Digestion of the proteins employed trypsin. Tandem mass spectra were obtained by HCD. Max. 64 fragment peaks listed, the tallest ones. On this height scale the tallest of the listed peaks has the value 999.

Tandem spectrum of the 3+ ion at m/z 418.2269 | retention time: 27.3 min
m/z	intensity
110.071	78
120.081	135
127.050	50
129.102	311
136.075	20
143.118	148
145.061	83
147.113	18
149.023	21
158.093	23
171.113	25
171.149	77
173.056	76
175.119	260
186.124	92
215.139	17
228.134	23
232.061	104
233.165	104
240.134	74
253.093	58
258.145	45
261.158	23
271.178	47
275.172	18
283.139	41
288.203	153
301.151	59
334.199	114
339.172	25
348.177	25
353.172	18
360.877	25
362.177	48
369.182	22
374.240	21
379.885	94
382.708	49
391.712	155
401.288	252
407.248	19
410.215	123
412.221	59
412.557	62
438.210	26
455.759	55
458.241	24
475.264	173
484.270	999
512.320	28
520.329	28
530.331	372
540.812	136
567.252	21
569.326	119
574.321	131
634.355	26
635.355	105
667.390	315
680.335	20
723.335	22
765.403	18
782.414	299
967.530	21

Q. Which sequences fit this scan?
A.
1. N(deam)GLGKDHEILR (0.99)

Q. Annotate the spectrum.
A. 175.119 [y1]; 288.203 [y2]; 401.288 [y3]; 530.331 [y4]; 667.390 [y5]; 334.199 [y5++]; 782.414 [y6]; 391.712 [y6++]; 455.759 [y7++]; 967.530 [y8]; 484.270 [y8++]; 540.812 [y9++]; 360.877 [y9+++]; 569.326 [y10++]; 379.885 [y10+++]; 173.056 [b2]; 362.177 [b7++]; 158.093 [y1-NH3]; 271.178 [y2-NH3]; 512.320 [y4-H2O]; 382.708 [y6-H2O++]; 475.264 [y8-H2O++]; 353.172 [b7-H2O++]; 145.061 [a2]; 258.145 [a3]; 412.221 [precursor-H2O+++]; 143.118 [int GL-CO]; 171.113 [int GL]; 186.124 [int GK]; 228.134 [int GLG]; 253.093 [int DH]; 301.151 [int GKD]; 438.210 [int GKDH]; 110.071 [Imm-H]; 412.557 [precursor-H2O+++ 13C]